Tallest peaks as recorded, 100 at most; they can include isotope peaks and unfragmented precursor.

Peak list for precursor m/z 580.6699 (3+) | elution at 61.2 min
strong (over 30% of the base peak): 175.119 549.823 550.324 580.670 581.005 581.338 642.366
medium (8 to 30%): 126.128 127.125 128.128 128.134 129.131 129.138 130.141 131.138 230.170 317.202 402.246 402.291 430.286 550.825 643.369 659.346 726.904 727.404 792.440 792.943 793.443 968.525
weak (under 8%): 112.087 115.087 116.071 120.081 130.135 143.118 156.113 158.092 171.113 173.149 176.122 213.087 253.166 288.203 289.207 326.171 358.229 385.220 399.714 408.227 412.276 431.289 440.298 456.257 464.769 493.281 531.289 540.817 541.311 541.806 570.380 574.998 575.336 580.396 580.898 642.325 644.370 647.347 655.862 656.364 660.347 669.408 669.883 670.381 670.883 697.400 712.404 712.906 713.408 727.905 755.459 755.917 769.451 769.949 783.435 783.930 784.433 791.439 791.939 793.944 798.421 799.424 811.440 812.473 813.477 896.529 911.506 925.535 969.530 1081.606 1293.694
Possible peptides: {"(+229.16)-SLPDLGLRQENIR": "99%"}
Theoretical neutral mass: 1738.9893 Da | Matched intensity: 88% | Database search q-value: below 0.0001 | Measured neutral mass: 1738.988 Da | Residues whose order the peaks leave open: P3-D4
What each peak is: 112.087 -> R-NH3 immonium, 126.128 -> reporter ion, 127.125 -> reporter ion, 128.128 -> reporter ion, 128.134 -> reporter ion, 129.131 -> reporter ion, 129.138 -> reporter ion, 130.135 -> reporter ion, 130.141 -> reporter ion, 131.138 -> reporter ion, 143.118 -> internal LG-CO, 158.092 -> y1-NH3, 171.113 -> internal LG, 175.119 -> y1, 176.122 -> y1 isotope, 213.087 -> internal PD, 230.170 -> tag ion, 288.203 -> y2, 289.207 -> a1, 317.202 -> b1, 326.171 -> internal LPD, 385.220 -> y3-NH3, 399.714 -> y6-NH3(2+), 402.246 -> y3, 402.291 -> a2, 408.227 -> y6(2+), 412.276 -> b2-H2O, 430.286 -> b2, 431.289 -> b2 isotope, 440.298 -> internal LGLR, 456.257 -> y7-NH3(2+), 464.769 -> y7(2+), 493.281 -> y8(2+), 531.289 -> y4, 540.817 -> y9-H2O(2+), 541.311 -> y9-NH3(2+), 549.823 -> y9(2+), 550.324 -> y9(2+) isotope, 550.825 -> y9(2+) 2nd isotope, 574.998 -> precursor-NH3(3+), 575.336 -> precursor-NH3(3+) isotope, 580.670 -> precursor(3+), 581.005 -> precursor(3+) isotope, 581.338 -> precursor(3+) 2nd isotope, 642.325 -> y5-NH3, 642.366 -> b4, 643.369 -> b4 isotope, 644.370 -> b4 2nd isotope, 647.347 -> y11-NH3(2+), 655.862 -> y11(2+), 656.364 -> y11(2+) isotope, 659.346 -> y5, 660.347 -> y5 isotope, 669.883 -> b10(2+), 670.381 -> b10(2+) isotope, 670.883 -> b10(2+) 2nd isotope, 712.404 -> y12(2+), 726.904 -> b11(2+), 727.404 -> b11(2+) isotope, 727.905 -> b11(2+) 2nd isotope, 798.421 -> y6-NH3, 799.424 -> y6-NH3 isotope, 812.473 -> b6, 813.477 -> b6 isotope, 911.506 -> y7-NH3, 968.525 -> y8-NH3, 969.530 -> y8-NH3 isotope, 1081.606 -> y9-NH3, 1293.694 -> y11-NH3

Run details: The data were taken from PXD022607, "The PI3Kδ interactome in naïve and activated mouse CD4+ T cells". Derived from Mus musculus. Affinity purification of biotin-tagged PI3K p110δ from primary mouse CD4+ T cells, compared with control purifications from BirA-only mice, identifies the p110δ interactome. Purifications from unstimulated and TCR-stimulated cells were compared, and the interactome of naïve CD4+ T cells was compared with that of IL-2-expanded T cell blasts. Three independent experiments were TMT10plex-labelled and pooled. Sample conditions: material: CD4+ T cell blasts; extract: streptavidin affinity purification; mixed: p110δ-AviTag vs control pull-down, unstimulated vs TCR-stimulated. Proteins were cut into peptides with trypsin. Tandem mass spectra were obtained on Q Exactive Plus by means of HCD fragmentation.